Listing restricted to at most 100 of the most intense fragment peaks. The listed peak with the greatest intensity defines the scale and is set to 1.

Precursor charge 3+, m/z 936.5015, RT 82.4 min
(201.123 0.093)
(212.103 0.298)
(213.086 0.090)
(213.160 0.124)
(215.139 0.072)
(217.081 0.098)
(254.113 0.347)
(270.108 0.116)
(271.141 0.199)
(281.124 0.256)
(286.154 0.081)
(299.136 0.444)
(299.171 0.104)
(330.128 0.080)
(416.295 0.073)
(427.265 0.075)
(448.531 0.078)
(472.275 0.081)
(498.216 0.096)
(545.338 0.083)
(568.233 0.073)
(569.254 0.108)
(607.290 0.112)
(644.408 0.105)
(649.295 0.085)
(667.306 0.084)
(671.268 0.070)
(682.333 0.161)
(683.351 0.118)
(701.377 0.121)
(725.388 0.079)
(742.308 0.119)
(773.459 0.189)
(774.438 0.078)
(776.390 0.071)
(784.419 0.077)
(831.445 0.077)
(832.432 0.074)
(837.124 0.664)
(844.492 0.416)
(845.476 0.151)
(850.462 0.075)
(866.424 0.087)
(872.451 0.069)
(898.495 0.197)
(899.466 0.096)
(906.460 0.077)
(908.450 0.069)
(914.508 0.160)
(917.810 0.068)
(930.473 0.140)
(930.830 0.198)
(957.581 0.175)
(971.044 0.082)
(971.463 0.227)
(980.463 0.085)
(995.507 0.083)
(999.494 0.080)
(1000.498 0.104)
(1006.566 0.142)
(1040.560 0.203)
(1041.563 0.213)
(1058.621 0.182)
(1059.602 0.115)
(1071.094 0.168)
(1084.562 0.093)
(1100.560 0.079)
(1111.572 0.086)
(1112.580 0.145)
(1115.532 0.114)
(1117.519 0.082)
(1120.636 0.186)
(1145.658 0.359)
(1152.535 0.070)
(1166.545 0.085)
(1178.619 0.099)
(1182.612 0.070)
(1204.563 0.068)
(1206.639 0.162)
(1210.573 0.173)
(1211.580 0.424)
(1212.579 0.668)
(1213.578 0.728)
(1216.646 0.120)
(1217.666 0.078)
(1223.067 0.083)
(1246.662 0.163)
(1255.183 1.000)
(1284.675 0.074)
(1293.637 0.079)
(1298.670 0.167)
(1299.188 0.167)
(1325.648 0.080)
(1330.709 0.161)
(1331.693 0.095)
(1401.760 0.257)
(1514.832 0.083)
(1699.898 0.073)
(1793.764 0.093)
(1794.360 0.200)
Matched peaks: 416.295 y3 +RLK | 545.338 y4 +E | 644.408 y5 +V | 773.459 y6 +E | 844.492 y7 +A | 957.581 y8 +L | 1058.621 y9 +T | 1145.658 y10 +S | 1330.709 y12 +NA | 1401.760 y13 +A | 701.377 y13^2+ | 1514.832 y14 +I | 1699.898 y16 +NA | 850.462 y16^2+ | 914.508 y17^2+ +K | 971.044 y18^2+ +I | 1006.566 y19^2+ +A | 1071.094 y20^2+ +E | 1120.636 y21^2+ +V | 1206.639 y23^2+ +GD | 1255.183 y24^2+ +P | 1298.670 y25^2+ +S | 212.103 b3 +GGP | 299.136 b4 +S | 568.233 b7 +PGD | 667.306 b8 +V | 980.463 b11 +EAI | 1293.637 b14 +KNA | 1246.662 y24-NH3^2+ | 281.124 b4-H2O | 649.295 b8-H2O | 866.424 b19-H2O^2+ | 271.141 a4 | 930.830 precursor-NH3^3+ | 270.108 internal PGD | 299.171 internal NAI | 427.265 internal AIKN | 498.216 internal PGDVE | 569.254 internal PGDVEA
Top candidate: GGPSPGDVEAIKNAIANASTLAEVERLK
Est. probability: 99%
Chemical formula: C120H203N35O42 | Theoretical neutral mass: 2806.4825 Da | Intensity explained: 44% | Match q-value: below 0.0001 | From protein: U2 small nuclear ribonucleoprotein A' (SNRPA1, P09661) | Position in protein: 194-221 | Organism: Homo sapiens | Observed mass: 2806.483 Da

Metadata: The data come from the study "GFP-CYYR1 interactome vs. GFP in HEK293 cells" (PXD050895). Species: Homo sapiens. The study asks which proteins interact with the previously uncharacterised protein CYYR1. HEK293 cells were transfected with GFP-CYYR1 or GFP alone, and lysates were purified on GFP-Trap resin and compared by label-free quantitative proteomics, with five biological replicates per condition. Experimental condition: strain: HEK293; material: cell lysate; extract: GFP-Trap affinity pull-down. The proteins underwent trypsin digestion. For these measurements the instrument was Q Exactive HF-X and fragmentation was done by HCD.